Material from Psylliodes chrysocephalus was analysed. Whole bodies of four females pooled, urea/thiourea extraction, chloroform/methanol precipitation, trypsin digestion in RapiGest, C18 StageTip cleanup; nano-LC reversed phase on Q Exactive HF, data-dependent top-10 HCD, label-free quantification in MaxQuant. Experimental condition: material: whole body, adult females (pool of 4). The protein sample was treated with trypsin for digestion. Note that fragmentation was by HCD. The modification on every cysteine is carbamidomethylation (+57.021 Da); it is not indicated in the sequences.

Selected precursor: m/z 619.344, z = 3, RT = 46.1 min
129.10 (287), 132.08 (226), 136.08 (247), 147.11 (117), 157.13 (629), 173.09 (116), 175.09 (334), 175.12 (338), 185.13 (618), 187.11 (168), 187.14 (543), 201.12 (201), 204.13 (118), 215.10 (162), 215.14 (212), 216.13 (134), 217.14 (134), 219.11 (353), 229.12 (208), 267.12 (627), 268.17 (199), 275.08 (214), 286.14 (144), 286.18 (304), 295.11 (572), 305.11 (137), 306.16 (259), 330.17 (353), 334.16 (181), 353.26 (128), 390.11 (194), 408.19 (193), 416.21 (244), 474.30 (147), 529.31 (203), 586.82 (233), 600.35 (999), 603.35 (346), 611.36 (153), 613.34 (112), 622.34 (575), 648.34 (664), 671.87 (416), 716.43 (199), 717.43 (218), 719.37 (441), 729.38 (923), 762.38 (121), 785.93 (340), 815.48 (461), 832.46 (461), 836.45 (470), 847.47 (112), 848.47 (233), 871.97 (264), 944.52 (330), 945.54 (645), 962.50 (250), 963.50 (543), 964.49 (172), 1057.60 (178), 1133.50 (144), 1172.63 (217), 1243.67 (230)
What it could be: {"LATLDVADLESKPQLSR": "99%"}
Modified residues: none; Chemical formula: C80H138N22O28; Monoisotopic mass: 1855.0051 Da; Explained intensity: 55%; Species: Psylliodes chrysocephalus; Observed mass: 1855.010 Da; Order not shown by the fragments: S11-K12, P13-S16
Marked peaks: 175.12 (y1), 600.35 (y5), 815.48 (y7), 944.52 (y8), 1057.60 (y9), 529.31 (y9++), 1172.63 (y10), 586.82 (y10++), 1243.67 (y11), 622.34 (y11++), 671.87 (y12++), 729.38 (y13++), 785.93 (y14++), 836.45 (y15++), 871.97 (y16++), 185.13 (b2), 286.18 (b3), 268.17 (b3-H2O), 832.46 (b16-H2O++), 157.13 (a2), 613.34 (precursor-H2O+++), 173.09 (internal AT), 187.11 (internal DV-CO), 187.14 (internal TL-CO), 201.12 (internal LS), 215.10 (internal DV), 215.14 (internal TL), 216.13 (internal SK), 229.12 (internal LD), 286.14 (internal DVA), 330.17 (internal TLD)
Probable co-eluting peptide: NCDMIESVLR (2+), giving 275.08 (b2), 390.11 (b3), 474.30 (y4), 603.35 (y5), 716.43 (y6), 847.47 (y7), 962.50 (y8)